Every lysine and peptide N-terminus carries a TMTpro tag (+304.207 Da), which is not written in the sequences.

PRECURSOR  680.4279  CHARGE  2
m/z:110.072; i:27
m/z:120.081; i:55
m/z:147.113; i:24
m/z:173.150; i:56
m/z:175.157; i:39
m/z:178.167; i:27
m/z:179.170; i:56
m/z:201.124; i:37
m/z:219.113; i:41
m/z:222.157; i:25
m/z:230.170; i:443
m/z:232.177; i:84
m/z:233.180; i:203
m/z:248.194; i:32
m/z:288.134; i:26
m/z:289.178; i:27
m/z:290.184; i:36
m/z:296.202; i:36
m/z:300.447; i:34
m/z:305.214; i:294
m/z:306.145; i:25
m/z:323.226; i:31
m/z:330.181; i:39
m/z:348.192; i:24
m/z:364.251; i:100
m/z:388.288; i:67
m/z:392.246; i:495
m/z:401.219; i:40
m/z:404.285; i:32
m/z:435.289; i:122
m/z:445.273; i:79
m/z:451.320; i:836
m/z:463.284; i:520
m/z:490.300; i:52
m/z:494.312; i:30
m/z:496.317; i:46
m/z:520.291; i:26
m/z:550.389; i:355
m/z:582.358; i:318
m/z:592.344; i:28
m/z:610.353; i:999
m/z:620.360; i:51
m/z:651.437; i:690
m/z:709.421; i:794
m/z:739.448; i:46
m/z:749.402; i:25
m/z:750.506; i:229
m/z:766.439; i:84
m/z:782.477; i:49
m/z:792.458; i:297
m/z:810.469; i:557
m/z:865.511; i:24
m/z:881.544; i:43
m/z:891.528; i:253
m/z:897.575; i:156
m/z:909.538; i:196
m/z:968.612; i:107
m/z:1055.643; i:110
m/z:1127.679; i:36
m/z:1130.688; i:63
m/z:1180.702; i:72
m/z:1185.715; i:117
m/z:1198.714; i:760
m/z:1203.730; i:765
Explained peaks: 451.320 y1; 550.389 y2; 651.437 y3; 750.506 y4; 897.575 y5; 968.612 y6; 392.246 b1; 463.284 b2; 610.353 b3; 709.421 b4; 810.469 b5; 909.538 b6; 445.273 b2-H2O; 592.344 b3-H2O; 792.458 b5-H2O; 891.528 b6-H2O; 364.251 a1; 435.289 a2; 582.358 a3; 782.477 a5; 881.544 a6; 201.124 internal-VT; 219.113 internal-AF; 330.181 internal-FVT-H2O; 348.192 internal-FVT; 120.081 immonium F; 305.214 tag ion
Top hit: SAFVTVK
Confidence: 0.99
Other candidates: none found
Modified residues: only the fixed ones | Elemental formula: C51[13C]14H108N10[15N]4O16 | Calculated mass: 1358.8419 Da | Share of listed intensity explained: 68% | Cleavages seen: 6 of 6 | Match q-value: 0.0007

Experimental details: The specimen is from Homo sapiens. The study seeks molecular signatures of myocardial recovery (reverse remodeling) after left ventricular assist device support in heart failure. Paired pre- and post-LVAD myocardial samples from responders and non-responders, plus non-failing control hearts, were profiled by RNA-seq and TMT proteomics and phosphoproteomics, with follow-up in rodent cardiomyocytes and engineered heart tissues. The peptides result from digestion with trypsin. Source instrument: Q Exactive HF-X. Fragment m/z values are singly charged equivalents where a charge could be assigned, and as recorded otherwise.